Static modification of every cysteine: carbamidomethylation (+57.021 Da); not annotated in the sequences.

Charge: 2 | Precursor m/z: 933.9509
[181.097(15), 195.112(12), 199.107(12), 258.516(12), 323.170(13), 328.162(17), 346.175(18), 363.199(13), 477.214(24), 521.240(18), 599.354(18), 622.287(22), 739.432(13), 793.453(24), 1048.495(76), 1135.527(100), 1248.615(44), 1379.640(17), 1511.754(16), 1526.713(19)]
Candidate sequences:
  AAPTFMISPETVTGMGEK [probable, 90%]
Precursor error: -1.6 ppm
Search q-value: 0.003
Measured neutral mass: 1865.887 Da
Cleavage: one end was not made by the enzyme
Order not shown by the fragments: A1-T4, P9-V12, G14-K18
Peak identities:
* 181.097 = internal-PT-H2O
* 199.107 = internal-PT
* 323.170 = b4-H2O
* 346.175 = internal-PTF
* 477.214 = internal-PTFM
* 521.240 = y5
* 622.287 = y6
* 1048.495 = y10
* 1135.527 = y11
* 1248.615 = y12
* 1379.640 = y13
* 1526.713 = y14

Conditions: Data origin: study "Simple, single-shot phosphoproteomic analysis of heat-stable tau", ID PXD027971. Species in the dataset: Macaca mulatta and Rattus norvegicus. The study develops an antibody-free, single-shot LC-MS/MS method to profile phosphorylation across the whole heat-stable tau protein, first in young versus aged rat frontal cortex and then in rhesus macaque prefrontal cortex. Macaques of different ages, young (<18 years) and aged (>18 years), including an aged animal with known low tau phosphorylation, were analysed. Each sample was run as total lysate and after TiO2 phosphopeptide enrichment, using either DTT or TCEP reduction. The peptides result from digestion with trypsin. Note that the instrument was Q Exactive.